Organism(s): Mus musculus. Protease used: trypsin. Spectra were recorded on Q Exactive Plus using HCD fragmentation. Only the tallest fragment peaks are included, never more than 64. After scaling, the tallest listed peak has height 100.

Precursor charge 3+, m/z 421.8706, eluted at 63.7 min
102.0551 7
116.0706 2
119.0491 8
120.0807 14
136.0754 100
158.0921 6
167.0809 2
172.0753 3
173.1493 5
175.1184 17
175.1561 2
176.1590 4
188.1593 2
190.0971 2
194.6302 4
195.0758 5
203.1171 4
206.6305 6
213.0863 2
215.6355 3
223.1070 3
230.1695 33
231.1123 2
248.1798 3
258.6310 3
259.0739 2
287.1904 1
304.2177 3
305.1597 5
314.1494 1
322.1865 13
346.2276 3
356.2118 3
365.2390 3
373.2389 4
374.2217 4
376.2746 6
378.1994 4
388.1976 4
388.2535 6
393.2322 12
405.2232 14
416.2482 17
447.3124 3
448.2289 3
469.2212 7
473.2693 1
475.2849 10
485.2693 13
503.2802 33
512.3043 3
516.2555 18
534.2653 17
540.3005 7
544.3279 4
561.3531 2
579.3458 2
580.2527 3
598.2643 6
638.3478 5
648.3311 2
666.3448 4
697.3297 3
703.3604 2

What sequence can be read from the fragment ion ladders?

With m/z 421.8706 and charge 3+, the precursor has a neutral mass of 1262.590 Da.

y series, C-terminal end first, starting from the mass of water plus a proton (19.018):
y1 175.1184: +156.1006 = R
y2 322.1865: +147.0681 = F
y3 469.2212: +147.0347 = M(+15.99)
y4 598.2643: +129.0431 = E
Remainder from the last y ion to MH+: 665.33 = an unresolved gap

b series, N-terminal residue first, counted from a proton (1.007):
b1 416.2482: +415.2409 = W with the terminal +229.16
b2 503.2802: +87.0320 = S
b3 666.3448: +163.0646 = Y

Calculated mass 1262.596 Da; matched peptide [+229.1629]-WSYEM[+15.9949]FR.

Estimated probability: 99%
Ion assignments:
102.0551 → E immonium
120.0807 → F immonium
136.0754 → Y immonium
158.0921 → y1-NH3
175.1184 → y1
230.1695 → intact tag
305.1597 → y2-NH3
322.1865 → y2
388.2535 → a1
405.2232 → y3-CH4SO
416.2482 → b1
469.2212 → y3
475.2849 → a2
485.2693 → b2-H2O
503.2802 → b2
534.2653 → y4-CH4SO
580.2527 → y4-H2O
598.2643 → y4
638.3478 → a3
648.3311 → b3-H2O
666.3448 → b3
697.3297 → y5-CH4SO